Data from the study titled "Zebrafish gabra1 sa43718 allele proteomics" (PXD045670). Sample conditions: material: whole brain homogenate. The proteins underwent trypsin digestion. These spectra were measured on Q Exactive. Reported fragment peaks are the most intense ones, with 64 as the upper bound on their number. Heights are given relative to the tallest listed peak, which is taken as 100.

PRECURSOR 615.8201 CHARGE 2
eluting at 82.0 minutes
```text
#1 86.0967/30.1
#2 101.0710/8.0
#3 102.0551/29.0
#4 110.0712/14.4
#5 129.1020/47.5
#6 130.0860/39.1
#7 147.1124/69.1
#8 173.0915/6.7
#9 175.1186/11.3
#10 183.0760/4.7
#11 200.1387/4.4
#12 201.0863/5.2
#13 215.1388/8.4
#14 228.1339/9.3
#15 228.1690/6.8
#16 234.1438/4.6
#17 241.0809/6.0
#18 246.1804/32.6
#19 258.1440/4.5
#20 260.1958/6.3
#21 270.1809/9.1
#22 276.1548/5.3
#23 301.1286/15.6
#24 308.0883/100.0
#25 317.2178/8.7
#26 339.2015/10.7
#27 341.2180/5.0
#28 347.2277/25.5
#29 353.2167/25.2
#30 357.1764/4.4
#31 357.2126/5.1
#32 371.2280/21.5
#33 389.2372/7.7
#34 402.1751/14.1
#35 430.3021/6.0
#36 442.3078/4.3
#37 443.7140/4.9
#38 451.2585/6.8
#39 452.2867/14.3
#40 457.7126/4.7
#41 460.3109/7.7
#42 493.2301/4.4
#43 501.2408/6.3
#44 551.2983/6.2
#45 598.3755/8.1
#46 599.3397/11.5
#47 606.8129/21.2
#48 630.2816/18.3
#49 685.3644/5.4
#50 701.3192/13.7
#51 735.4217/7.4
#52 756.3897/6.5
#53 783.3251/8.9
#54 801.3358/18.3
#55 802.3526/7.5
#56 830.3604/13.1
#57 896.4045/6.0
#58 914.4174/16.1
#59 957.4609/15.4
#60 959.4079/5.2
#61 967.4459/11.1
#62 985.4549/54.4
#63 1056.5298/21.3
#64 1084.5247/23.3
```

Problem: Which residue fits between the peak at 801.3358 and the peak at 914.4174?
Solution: A gap of 113.0816 fits leucine or isoleucine (L/I), residue mass 113.0841.

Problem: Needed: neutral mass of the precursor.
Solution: That works out to 1229.626 Da: (m/z − 1.00728) × 2.

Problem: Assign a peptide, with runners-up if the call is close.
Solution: EAEERGELAVK
Assignment confidence: firm
Other candidates: -

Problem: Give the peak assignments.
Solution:
y1: 147.1124
b9: 985.4549
y1-H2O: 129.1020
y1-NH3: 130.0860
y2: 246.1804
imm L/I: 86.0967
a1: 102.0551
b10: 1084.5247
a10: 1056.5298
p-H2O++: 606.8129
b7: 801.3358
b8: 914.4174
a9: 957.4609
y6-NH3: 599.3397
b9-H2O: 967.4459
b7-H2O: 783.3251
y3: 317.2178
y8++: 451.2585
y2-H2O: 228.1690
a2: 173.0915
y10++: 551.2983
y4: 430.3021
b8-H2O: 896.4045
b2: 201.0863
b8++: 457.7126
b2-H2O: 183.0760
b9++: 493.2301

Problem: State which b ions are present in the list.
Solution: b2, b7, b8, b9 and b10.

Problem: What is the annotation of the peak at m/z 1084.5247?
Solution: The ion at m/z 1084.5247 is b10, corresponding to the first 10 residues (EAEERGELAV), charge 1+.

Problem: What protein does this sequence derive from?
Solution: Keratin 5 (krt5, F1QV31), residues 403 to 413 (other genes whose proteins hold it: 2).